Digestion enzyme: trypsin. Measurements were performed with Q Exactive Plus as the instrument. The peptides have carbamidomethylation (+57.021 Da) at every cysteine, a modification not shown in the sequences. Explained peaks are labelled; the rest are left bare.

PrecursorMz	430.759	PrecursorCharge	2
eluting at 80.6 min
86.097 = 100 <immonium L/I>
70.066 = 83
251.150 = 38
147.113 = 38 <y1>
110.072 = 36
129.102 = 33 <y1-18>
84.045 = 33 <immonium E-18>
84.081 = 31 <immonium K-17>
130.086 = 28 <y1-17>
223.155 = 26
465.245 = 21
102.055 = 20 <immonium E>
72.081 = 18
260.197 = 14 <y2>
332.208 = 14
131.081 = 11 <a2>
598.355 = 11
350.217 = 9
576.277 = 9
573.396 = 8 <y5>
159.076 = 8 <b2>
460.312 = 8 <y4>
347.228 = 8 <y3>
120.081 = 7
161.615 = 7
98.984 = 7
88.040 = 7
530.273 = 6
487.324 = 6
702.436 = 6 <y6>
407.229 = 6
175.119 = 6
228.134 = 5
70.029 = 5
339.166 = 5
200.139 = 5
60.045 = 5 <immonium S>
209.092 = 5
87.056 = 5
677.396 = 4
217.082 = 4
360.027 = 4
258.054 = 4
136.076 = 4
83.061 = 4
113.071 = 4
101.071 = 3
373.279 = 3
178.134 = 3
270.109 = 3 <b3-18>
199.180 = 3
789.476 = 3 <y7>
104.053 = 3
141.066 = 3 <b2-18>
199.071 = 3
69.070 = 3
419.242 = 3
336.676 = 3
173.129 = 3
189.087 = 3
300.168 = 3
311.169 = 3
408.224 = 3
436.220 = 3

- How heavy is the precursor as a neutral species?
  859.503 Da, i.e. (m/z − 1.00728) × 2.

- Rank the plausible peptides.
  1. ASEILSLK (prob. 0.99)